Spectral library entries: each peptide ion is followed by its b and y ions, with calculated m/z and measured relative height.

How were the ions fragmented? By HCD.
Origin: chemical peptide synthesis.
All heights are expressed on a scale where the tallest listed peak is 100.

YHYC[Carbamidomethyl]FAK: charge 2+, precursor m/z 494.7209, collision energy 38
147.113 | 84 [y1]
218.150 | 25 [y2]
301.130 | 100 [b2]
365.218 | 19 [y3]
413.189 | 32 [y6 2+]
464.193 | 21 [b3]
525.249 | 27 [y4]
688.312 | 38 [y5]

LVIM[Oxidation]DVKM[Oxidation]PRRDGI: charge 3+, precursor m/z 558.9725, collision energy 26
132.102 | 2 [y1]
189.123 | 5 [y2]
213.160 | 39 [b2]
326.244 | 5 [b3]
430.724 | 2 [y7 2+]
473.279 | 1 [b4]
494.771 | 4 [y8 2+]
544.306 | 11 [y9 2+]
588.306 | 2 [b5]
601.819 | 21 [y10 2+]
675.337 | 45 [y11 2+]
686.384 | 1 [b11 2+]
687.375 | 1 [b6]
731.879 | 100 [y12 2+]
781.413 | 9 [y13 2+]

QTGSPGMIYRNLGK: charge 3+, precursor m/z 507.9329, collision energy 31
147.113 | 12 [y1]
204.134 | 9 [y2]
230.114 | 3 [b2]
317.218 | 1 [y3]
375.716 | 3 [y6 2+]
431.261 | 1 [y4]
432.259 | 5 [y7 2+]
497.779 | 6 [y8 2+]
526.289 | 15 [y9 2+]
574.816 | 100 [y10 2+]
587.362 | 4 [y5]
618.332 | 6 [y11 2+]
646.843 | 23 [y12 2+]
688.343 | 6 [b13 2+]
697.366 | 6 [y13 2+]
750.426 | 19 [y6]
863.510 | 11 [y7]
994.550 | 4 [y8]
1051.572 | 6 [y9]
1148.625 | 1 [y10]

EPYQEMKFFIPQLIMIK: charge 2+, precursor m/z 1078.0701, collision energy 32
147.113 | 29 [y1]
260.197 | 37 [y2]
391.237 | 62 [y3]
504.321 | 27 [y4]
518.225 | 17 [b4]
617.405 | 11 [y5]
647.267 | 13 [b5]
769.871 | 6 [b12 2+]
778.308 | 10 [b6]
826.413 | 9 [b13 2+]
842.517 | 100 [y7]
906.403 | 7 [b7]
955.601 | 17 [y8]
965.022 | 6 [y15 2+]
1013.549 | 9 [y16 2+]
1053.471 | 8 [b8]
1102.669 | 21 [y9]
1200.539 | 6 [b9]
1249.738 | 31 [y10]
1313.623 | 25 [b10]
1377.833 | 16 [y11]
1508.873 | 16 [y12]
1637.916 | 9 [y13]
1765.974 | 5 [y14]

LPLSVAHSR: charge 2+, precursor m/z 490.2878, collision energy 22
175.119 | 2 [y1]
211.144 | 17 [b2]
262.151 | 5 [y2]
324.228 | 7 [b3]
328.677 | 1 [y6 2+]
385.219 | 10 [y7 2+]
399.210 | 6 [y3]
411.260 | 3 [b4]
433.746 | 100 [y8 2+]
470.247 | 14 [y4]
510.329 | 5 [b5]
569.315 | 9 [y5]
581.366 | 2 [b6]
656.347 | 22 [y6]
769.432 | 22 [y7]
866.484 | 5 [y8]

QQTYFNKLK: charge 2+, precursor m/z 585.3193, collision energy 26
147.113 | 37 [y1]
257.124 | 31 [b2]
260.197 | 24 [y2]
358.172 | 8 [b3]
388.292 | 12 [y3]
406.737 | 8 [y6 2+]
457.261 | 21 [y7 2+]
502.335 | 26 [y4]
521.290 | 6 [y8 2+]
649.403 | 62 [y5]
782.347 | 2 [b6]
812.466 | 47 [y6]
910.442 | 2 [b7]
913.514 | 100 [y7]
1023.526 | 8 [b8]
1041.573 | 8 [y8]

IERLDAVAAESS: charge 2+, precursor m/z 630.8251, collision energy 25
106.050 | 13 [y1]
193.082 | 100 [y2]
243.134 | 2 [b2]
322.124 | 21 [y3]
349.695 | 1 [b6 2+]
393.162 | 11 [y4]
399.229 | 10 [b7 2+]
399.235 | 10 [b3]
434.748 | 45 [b8 2+]
464.199 | 16 [y5]
470.267 | 50 [b9 2+]
512.319 | 2 [b4]
534.788 | 43 [b10 2+]
563.267 | 2 [y6]
574.283 | 1 [y11 2+]
578.304 | 22 [b11 2+]
627.346 | 7 [b5]
634.304 | 1 [y7]
698.383 | 10 [b6]
797.452 | 53 [b7]
868.489 | 54 [b8]
939.526 | 55 [b9]
1018.516 | 1 [y10]
1068.568 | 60 [b10]
1147.559 | 1 [y11]
1155.600 | 2 [b11]

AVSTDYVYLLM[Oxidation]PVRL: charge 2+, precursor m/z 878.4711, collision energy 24
171.113 | 14 [b2]
258.145 | 8 [b3]
288.203 | 21 [y2]
359.193 | 2 [b4]
387.271 | 1 [y3]
474.219 | 14 [b5]
484.324 | 93 [y4]
510.799 | 1 [y8 2+]
631.360 | 62 [y5]
637.283 | 25 [b6]
736.351 | 22 [b7]
744.444 | 50 [y6]
749.902 | 1 [y12 2+]
793.418 | 2 [y13 2+]
812.924 | 3 [b14 2+]
857.528 | 39 [y7]
899.415 | 11 [b8]
1012.499 | 14 [b9]
1020.591 | 100 [y8]
1119.659 | 35 [y9]
1125.583 | 14 [b10]
1272.618 | 12 [b11]
1282.723 | 21 [y10]
1397.750 | 13 [y11]
1468.739 | 2 [b13]
1498.797 | 6 [y12]
1585.829 | 11 [y13]

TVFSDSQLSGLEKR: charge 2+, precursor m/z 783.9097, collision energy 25
175.119 | 9 [y1]
201.123 | 21 [b2]
303.214 | 11 [y2]
348.192 | 8 [b3]
432.257 | 6 [y3]
435.224 | 2 [b4]
509.288 | 5 [y9 2+]
545.341 | 3 [y4]
550.251 | 5 [b5]
566.801 | 3 [y10 2+]
602.362 | 10 [y5]
610.318 | 18 [y11 2+]
637.283 | 2 [b6]
683.852 | 100 [y12 2+]
689.394 | 23 [y6]
733.386 | 5 [y13 2+]
765.341 | 4 [b7]
802.478 | 16 [y7]
878.425 | 5 [b8]
930.537 | 8 [y8]
1017.569 | 20 [y9]
1132.596 | 11 [y10]
1219.628 | 19 [y11]
1264.606 | 5 [b12]
1366.696 | 22 [y12]
1392.701 | 2 [b13]